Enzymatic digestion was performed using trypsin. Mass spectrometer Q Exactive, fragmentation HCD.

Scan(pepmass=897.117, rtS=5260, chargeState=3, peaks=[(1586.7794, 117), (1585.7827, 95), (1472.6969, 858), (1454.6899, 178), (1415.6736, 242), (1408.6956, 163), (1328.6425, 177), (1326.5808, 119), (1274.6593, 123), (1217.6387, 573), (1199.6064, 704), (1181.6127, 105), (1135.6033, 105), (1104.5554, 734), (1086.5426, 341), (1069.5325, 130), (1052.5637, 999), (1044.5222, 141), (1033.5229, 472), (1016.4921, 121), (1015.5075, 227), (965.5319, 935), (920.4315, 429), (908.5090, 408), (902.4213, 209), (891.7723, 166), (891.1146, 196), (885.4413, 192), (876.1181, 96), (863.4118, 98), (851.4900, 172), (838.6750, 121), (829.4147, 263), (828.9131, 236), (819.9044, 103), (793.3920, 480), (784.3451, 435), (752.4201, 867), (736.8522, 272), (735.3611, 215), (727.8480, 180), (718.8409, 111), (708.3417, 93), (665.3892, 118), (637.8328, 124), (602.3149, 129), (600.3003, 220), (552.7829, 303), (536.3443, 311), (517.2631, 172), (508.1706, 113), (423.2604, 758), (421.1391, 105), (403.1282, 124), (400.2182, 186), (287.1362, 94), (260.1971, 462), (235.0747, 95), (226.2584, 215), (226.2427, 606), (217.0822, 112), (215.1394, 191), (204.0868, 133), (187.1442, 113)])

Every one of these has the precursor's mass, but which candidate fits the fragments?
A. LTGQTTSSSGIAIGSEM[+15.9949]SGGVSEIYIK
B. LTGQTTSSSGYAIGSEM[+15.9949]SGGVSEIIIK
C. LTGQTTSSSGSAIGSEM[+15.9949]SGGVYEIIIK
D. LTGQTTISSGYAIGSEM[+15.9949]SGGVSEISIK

The peptide is LTGQTTSSSGIAIGSEM[+15.9949]SGGVSEIYIK (A).

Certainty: 0.99
Annotation:
mz,ion
260.1971,y2 +IK
423.2604,y3 +Y
536.3443,y4 +I
665.3892,y5 +E
752.4201,y6 +S
851.4900,y7 +V
908.5090,y8 +G
965.5319,y9 +G
1052.5637,y10 +S
1199.6064,y11 +M[+15.9949]
600.3003,y11^2+
1328.6425,y12 +E
1415.6736,y13 +S
708.3417,y13^2+
1472.6969,y14 +G
736.8522,y14^2+
1585.7827,y15 +I
793.3920,y15^2+
828.9131,y16^2+ +A
1044.5222,y21^2+
215.1394,b2 +LT
400.2182,b4 +GQ
602.3149,b6 +TT
863.4118,b9 +SSS
920.4315,b10 +G
1033.5229,b11 +I
1104.5554,b12 +A
1217.6387,b13 +I
1274.6593,b14 +G
1135.6033,y11-CH4SO
1408.6956,y14-CH4SO
1454.6899,y14-H2O
727.8480,y14-H2O^2+
819.9044,y16-H2O^2+
902.4213,b10-H2O
1015.5075,b11-H2O
1016.4921,b11-NH3
1086.5426,b12-H2O
187.1442,a2
891.1146,p-H2O^3+
217.0822,SE internal
235.0747,M[+15.9949]S internal
287.1362,TGQ internal
421.1391,GSEM[+15.9949] internal
829.4147,y16^2+ isotope
1586.7794,y15 isotope